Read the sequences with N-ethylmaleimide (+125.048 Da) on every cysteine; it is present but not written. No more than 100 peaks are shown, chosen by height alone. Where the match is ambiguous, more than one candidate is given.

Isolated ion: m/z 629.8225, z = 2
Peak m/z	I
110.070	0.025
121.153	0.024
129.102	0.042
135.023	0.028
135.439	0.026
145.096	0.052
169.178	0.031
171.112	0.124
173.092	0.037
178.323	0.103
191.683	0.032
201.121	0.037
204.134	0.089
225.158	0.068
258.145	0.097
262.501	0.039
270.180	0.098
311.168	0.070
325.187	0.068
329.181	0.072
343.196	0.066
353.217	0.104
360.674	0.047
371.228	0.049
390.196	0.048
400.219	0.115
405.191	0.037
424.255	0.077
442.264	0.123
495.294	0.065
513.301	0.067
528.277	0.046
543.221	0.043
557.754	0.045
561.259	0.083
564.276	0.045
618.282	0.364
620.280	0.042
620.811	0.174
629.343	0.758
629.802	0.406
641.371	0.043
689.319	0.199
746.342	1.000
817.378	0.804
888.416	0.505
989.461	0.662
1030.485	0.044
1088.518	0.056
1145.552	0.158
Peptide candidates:
#1 IGVTAAGAGGNGEGK [99%]
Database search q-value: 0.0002
Protein match: Exocyst complex component Sec8 (FGENESH: predicted gene_5.534, A0A0K3CDX6)
Organism: Rhodotorula toruloides
Measured neutral mass: 1257.630 Da
Residues the ladder does not order: G10-N11, G12-E13, G14-K15
Interpreted peaks: 746.34 (y(9)+); 817.38 (y(10)+); 989.46 (y(12)+); 888.42 (y(11)+); 618.28 (y(7)+); 689.32 (y(8)+); 620.81 (prec-H2O++); 1145.55 (y(14)+); 171.11 (b(2)+); 442.26 (b(5)+); 353.22 (b(4)-H2O+); 270.18 (b(3)+); 258.15 (int GVT); 204.13 (y(2)+); 561.26 (y(6)+); 424.26 (b(5)-H2O+); 329.18 (int GVTA); 513.30 (b(6)+); 343.20 (int VTAA); 495.29 (b(6)-H2O+); 1088.52 (y(13)+); 145.10 (int TA-CO); 371.23 (b(4)+); 390.20 (y(4)+); 564.28 (y(14)-H2O++); 129.10 (y(1)-H2O+); 173.09 (int TA); 201.12 (int VT)

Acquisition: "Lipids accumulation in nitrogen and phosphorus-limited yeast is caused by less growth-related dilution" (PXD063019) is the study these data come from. Organisms in this study: Yarrowia lipolytica and Rhodotorula toruloides. Sample details: strain: IFO0880; material: cells; method: label-free data-dependent acquisition, Orbitrap Fusion Lumos. The proteins underwent trypsin digestion. MS2 fragmentation method: HCD.